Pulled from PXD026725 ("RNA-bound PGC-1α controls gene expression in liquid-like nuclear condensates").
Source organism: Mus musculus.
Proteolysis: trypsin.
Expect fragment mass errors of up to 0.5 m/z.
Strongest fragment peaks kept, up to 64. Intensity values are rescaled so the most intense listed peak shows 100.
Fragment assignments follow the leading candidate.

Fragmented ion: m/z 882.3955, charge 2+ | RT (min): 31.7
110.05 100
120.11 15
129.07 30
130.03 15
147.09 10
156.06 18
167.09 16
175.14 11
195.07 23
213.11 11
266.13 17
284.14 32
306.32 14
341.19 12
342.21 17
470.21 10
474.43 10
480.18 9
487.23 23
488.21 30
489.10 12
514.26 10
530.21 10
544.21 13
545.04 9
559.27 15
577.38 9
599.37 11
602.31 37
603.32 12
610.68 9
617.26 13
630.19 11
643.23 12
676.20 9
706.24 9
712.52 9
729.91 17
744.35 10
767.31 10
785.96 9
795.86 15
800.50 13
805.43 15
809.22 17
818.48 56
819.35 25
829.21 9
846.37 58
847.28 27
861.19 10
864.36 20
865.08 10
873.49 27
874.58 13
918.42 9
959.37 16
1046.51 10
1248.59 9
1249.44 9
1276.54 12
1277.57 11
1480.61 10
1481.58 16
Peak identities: 147.09 -> y1 +K; 284.14 -> y2 +H; 341.19 -> y3 +G; 488.21 -> y4 +F; 617.26 -> y5 +E; 805.43 -> y7 +ST; 918.42 -> y8 +I; 1277.57 -> y11 +DED; 487.23 -> b5; 602.31 -> b6 +D; 846.37 -> b8 +ED; 959.37 -> b9 +I; 480.18 -> b9(2+); 1046.51 -> b10 +S; 1276.54 -> b12 +TE; 712.52 -> b13(2+) +F; 1480.61 -> b14 +G; 129.07 -> y1-H2O; 266.13 -> y2-H2O; 599.37 -> y5-H2O; 470.21 -> b5-NH3; 829.21 -> b8-NH3; 1248.59 -> a12; 873.49 -> prec-H2O(2+); 110.05 -> H immonium; 120.11 -> F immonium; 489.10 -> y4 iso1; 603.32 -> b6 iso1; 847.28 -> b8 iso1
Suggested sequence: ASRGDDEDISTEFGHK - very high, 99%
Mods: none
Molecular formula: C72H110N22O30
Matched intensity: 54%
Bond coverage: 10 of 15
From protein: Histidine-rich calcium-binding protein (Hrc, Q9WVE4)
Location: 465-480
Precursor neutral mass: 1762.776 Da